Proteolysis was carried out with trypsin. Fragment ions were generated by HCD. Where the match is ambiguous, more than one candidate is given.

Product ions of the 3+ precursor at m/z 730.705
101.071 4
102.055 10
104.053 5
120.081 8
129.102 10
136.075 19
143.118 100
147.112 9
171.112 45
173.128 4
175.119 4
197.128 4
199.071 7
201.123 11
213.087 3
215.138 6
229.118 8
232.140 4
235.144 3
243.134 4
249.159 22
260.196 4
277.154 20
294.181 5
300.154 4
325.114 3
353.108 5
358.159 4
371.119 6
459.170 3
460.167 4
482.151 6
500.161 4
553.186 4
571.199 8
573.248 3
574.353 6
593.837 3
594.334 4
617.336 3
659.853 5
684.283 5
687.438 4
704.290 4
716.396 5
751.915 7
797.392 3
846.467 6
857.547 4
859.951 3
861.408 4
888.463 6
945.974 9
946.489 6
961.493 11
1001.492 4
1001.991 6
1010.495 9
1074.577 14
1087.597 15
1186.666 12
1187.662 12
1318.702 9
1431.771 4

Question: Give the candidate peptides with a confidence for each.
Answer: AVEN[Deamidated]GSEALMILDDQTNKLK
Match probability: 0.99
Next best: none

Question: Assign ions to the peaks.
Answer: imm(Q) = 101.071, imm(E) = 102.055, imm(M) = 104.053, y1-18 = 129.102, a2 = 143.118, y1 = 147.112, b2 = 171.112, VE-28 internal = 201.123, VE internal = 229.118, y2 = 260.196, b3 = 300.154, DDQT internal = 460.167, y10^2 = 594.334, y11^2 = 659.853, y12^2 = 716.396, y13^2 = 751.915, y7 = 846.467, y15^2 = 859.951, y16^2 = 888.463, y17^2 = 945.974, y8 = 961.493, y18-18^2 = 1001.492, y18-17^2 = 1001.991, y18^2 = 1010.495, y9 = 1074.577, y10 = 1187.662, y11 = 1318.702

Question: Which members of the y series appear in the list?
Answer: y1, y2, y7, y8, y9, y10, y11, y12, y13, y15, y16, y17 and y18.

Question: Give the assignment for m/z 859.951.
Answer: Ion y15^2 is the peak at m/z 859.951: the last 15 residues (SEALMILDDQTNKLK), charge 2+.